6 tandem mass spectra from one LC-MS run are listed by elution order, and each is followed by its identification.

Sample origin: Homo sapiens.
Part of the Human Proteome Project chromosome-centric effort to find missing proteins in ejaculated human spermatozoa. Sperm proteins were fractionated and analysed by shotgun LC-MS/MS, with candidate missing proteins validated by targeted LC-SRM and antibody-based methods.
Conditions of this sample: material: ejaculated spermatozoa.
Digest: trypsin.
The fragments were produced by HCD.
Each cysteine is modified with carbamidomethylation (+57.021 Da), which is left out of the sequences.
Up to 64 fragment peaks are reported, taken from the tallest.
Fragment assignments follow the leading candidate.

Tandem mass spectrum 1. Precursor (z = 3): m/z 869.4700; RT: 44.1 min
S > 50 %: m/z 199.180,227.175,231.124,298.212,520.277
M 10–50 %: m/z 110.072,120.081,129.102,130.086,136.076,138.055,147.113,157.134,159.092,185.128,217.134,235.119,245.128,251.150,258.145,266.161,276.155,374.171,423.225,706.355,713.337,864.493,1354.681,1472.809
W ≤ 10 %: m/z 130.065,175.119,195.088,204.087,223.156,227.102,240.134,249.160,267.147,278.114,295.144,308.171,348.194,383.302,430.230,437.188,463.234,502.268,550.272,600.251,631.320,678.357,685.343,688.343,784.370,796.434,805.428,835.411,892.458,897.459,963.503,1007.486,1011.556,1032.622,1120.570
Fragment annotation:
ion	m/z
y1	147.113
y2	276.155
y3	423.225
y4	520.277
y5	706.355
y6	805.428
y7	892.458
y8	1007.486
y9	1120.570
y11	1354.681
b2	227.175
b3	298.212
y1-H2O	129.102
y1-NH3	130.086
y2-H2O	258.145
y4-H2O	502.268
y5-H2O	688.343
a2	199.180
internal LA-CO	157.134
internal LA	185.128
internal GH	195.088
internal PF-CO	217.134
internal HI-CO	223.156
internal PH	235.119
internal PF	245.128
internal HI	251.150
internal YN	278.114
internal GHI	308.171
internal ALY	348.194
internal PFE	374.171
internal NQGH	437.188
immonium H	110.072
immonium F	120.081
immonium Y	136.076
immonium W	159.092
Best candidate: LLALYNQGHIKPHIDSVWPFEK via the M+1 peak
Assignment confidence: probable
PTMs: none; Share of listed intensity explained: 73%; Backbone bonds with an ion: 12 of 21

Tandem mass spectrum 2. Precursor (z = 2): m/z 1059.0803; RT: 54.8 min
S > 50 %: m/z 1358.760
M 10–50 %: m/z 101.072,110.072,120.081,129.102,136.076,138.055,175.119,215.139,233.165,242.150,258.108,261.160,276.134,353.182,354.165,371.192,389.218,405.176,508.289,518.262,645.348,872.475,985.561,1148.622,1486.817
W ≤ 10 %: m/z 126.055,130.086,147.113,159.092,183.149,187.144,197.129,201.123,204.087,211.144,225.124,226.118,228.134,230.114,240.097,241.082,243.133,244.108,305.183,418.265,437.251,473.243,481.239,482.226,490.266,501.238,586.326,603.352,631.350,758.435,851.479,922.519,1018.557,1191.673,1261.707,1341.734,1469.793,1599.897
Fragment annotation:
ion	m/z
y1	175.119
y3	437.251
y4	508.289
y5	645.348
y6	758.435
y7	872.475
y8	985.561
y9	1148.622
y10	1261.707
y11	1358.760
y12	1486.817
y13	1599.897
b2	261.160
b3	389.218
b4	518.262
b5	631.350
y12-NH3	1469.793
b4-NH3	501.238
b11-H2O	1341.734
a2	233.165
a4	490.266
a5	603.352
internal PL-CO	183.149
internal PL	211.144
internal EL-CO	215.139
internal EL-H2O	225.124
internal QP	226.118
internal LN	228.134
internal QE-CO	230.114
internal QE-H2O	240.097
internal LQ	242.150
internal EL	243.133
internal QE	258.108
internal FQ	276.134
internal QEL-H2O	353.182
internal QEL	371.192
internal FQE	405.176
immonium Q	101.072
immonium H	110.072
immonium F	120.081
immonium Y	136.076
Best candidate: LFQELQPLYLNLHAYVR
Assignment confidence: confident
PTMs: none; Share of listed intensity explained: 79%; Backbone bonds with an ion: 14 of 16

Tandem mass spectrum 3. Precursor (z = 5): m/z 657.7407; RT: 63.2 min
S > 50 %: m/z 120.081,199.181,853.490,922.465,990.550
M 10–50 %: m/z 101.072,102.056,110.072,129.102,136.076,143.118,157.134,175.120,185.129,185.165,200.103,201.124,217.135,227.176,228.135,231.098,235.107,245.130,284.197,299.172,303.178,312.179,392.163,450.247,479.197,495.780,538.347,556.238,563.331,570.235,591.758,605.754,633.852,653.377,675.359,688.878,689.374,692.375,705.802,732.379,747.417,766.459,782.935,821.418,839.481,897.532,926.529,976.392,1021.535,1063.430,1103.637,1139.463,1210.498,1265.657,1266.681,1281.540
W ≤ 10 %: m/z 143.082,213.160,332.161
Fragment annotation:
ion	m/z
y1	175.120
y2	312.179
y4	538.347
y5	653.377
y6	766.459
y7	853.490
y8	990.550
y8++	495.780
y9	1103.637
y10++	633.852
y12++	747.417
y13++	782.935
y14++	839.481
b2	235.107
b8	976.392
b9	1139.463
b9++	570.235
b10	1210.498
b10++	605.754
b11	1281.540
y11-H2O++	688.878
y11-NH3++	689.374
internal AA	143.082
internal LA-CO	157.134
internal LA	185.129
internal VL-CO	185.165
internal LI-CO	199.181
internal AQ	200.103
internal SL	201.124
internal VL	213.160
internal LI	227.176
internal QV	228.135
internal VLA	284.197
internal AQV	299.172
immonium Q	101.072
immonium E	102.056
immonium H	110.072
immonium F	120.081
immonium Y	136.076
Best candidate: FSEPHACFYAAQVVLAVQYLHSLDLIHR
Assignment confidence: confident
PTMs: only the fixed ones; Share of listed intensity explained: 63%; Backbone bonds with an ion: 17 of 27

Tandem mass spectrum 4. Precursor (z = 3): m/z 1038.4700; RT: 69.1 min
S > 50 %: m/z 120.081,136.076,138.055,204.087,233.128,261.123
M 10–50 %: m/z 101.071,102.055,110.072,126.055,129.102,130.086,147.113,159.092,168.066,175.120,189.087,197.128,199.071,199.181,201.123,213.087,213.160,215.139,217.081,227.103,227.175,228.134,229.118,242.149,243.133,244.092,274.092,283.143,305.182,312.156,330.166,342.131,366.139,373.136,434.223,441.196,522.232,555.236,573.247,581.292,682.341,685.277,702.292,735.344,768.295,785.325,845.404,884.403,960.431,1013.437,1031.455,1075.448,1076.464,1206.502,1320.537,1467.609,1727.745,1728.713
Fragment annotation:
ion	m/z
y1	147.113
y3	305.182
y4	434.223
y5	581.292
y6	682.341
y7	845.404
y8	960.431
y9	1075.448
y10	1206.502
y11	1320.537
y12	1467.609
y14	1727.745
b2	217.081
b3	330.166
b5	573.247
b6	702.292
b9	1031.455
y1-H2O	129.102
y1-NH3	130.086
y2-NH3	201.123
b2-H2O	199.071
b3-H2O	312.156
b5-H2O	555.236
b6-NH3	685.277
b7-H2O	785.325
b8-H2O	884.403
b9-H2O	1013.437
a2	189.087
internal TI-H2O	197.128
internal LL-CO	199.181
internal TI	215.139
internal LL	227.175
internal IN	228.134
internal VE	229.118
internal PY-CO	233.128
internal LQ	242.149
internal EL	243.133
internal NE	244.092
internal PY	261.123
internal NEE	373.136
internal PYFN	522.232
immonium Q	101.071
immonium E	102.055
immonium F	120.081
immonium Y	136.076
Best candidate: DTINEETVELLQPYFNMDDYTFESAK via the M+1 peak
Assignment confidence: probable
Close rivals: DTINEETVELLQ[+0.9840]PYFNMDDYTFESAK [unlikely]
Deamidation and a 13C precursor both add about 1 Da.
PTMs: none; Share of listed intensity explained: 72%; Backbone bonds with an ion: 17 of 25

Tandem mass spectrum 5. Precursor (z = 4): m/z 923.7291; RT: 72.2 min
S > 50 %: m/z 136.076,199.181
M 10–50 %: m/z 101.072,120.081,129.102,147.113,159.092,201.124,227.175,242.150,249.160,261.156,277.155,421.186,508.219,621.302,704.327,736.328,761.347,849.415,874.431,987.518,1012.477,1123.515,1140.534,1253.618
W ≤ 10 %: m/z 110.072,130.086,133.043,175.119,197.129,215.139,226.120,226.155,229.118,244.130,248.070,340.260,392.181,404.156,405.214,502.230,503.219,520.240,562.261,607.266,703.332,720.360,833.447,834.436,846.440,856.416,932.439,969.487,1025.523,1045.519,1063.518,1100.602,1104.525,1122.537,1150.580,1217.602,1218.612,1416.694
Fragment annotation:
ion	m/z
y1	147.113
y2	261.156
y3	421.186
y4	508.219
y5	621.302
y6	736.328
y7	849.415
y8	1012.477
y9	1140.534
y10	1253.618
y11	1416.694
b2	227.175
b3	340.260
b7	833.447
b18++	1025.523
y1-H2O	129.102
y1-NH3	130.086
y2-NH3	244.130
y3-NH3	404.156
y9-NH3	1123.515
y9-NH3++	562.261
a2	199.181
internal LT-H2O	197.129
internal LS	201.124
internal LT	215.139
internal PK	226.155
internal LD	229.118
internal LQ	242.150
internal SC	248.070
internal YL-CO	249.160
internal YL	277.155
internal YLD	392.181
internal YLQ	405.214
internal ENYL	520.240
internal PKDSFE	704.327
immonium Q	101.072
immonium F	120.081
immonium C(cam)	133.043
immonium Y	136.076
Best candidate: LILSENYLTELPKDSFEGLLYLQYLDLSCNK
Assignment confidence: confident
PTMs: only the fixed ones; Share of listed intensity explained: 75%; Backbone bonds with an ion: 15 of 30

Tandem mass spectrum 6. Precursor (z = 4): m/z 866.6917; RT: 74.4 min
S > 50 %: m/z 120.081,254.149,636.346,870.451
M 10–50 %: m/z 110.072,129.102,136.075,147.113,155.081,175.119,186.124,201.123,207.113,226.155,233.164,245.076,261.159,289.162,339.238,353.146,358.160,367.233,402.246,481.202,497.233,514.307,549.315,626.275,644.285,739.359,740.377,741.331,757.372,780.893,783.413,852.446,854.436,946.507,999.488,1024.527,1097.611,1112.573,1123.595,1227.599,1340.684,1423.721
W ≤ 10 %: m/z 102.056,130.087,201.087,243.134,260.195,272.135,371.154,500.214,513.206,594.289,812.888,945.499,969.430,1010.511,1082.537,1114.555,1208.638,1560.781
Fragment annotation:
ion	m/z
y1	175.119
y2	289.162
y3	402.246
y4	549.315
y5	636.346
y6	783.413
y8	999.488
y9	1112.573
y10	1227.599
y11	1340.684
y13++	812.888
b6	644.285
b7	757.372
b8	870.451
b10	1024.527
b11	1123.595
y2-NH3	272.135
y12-CH4SO	1423.721
y13-CH4SO	1560.781
y13-CH4SO++	780.893
b5-H2O	497.233
b6-H2O	626.275
b7-H2O	739.359
b8-H2O	852.446
a1	102.056
internal PG	155.081
internal GK	186.124
internal AE	201.087
internal LF-CO	233.164
internal EI	243.134
internal DE	245.076
internal PGV	254.149
internal LF	261.159
internal IDE	358.160
internal IPGV	367.233
internal DEVH	481.202
immonium H	110.072
immonium F	120.081
Best candidate: EEGKAEIIPGVLFIDEVHM[+15.9949]LDIESFSFLNR
Assignment confidence: confident
PTMs: oxidation on M19; Share of listed intensity explained: 74%; Backbone bonds with an ion: 16 of 29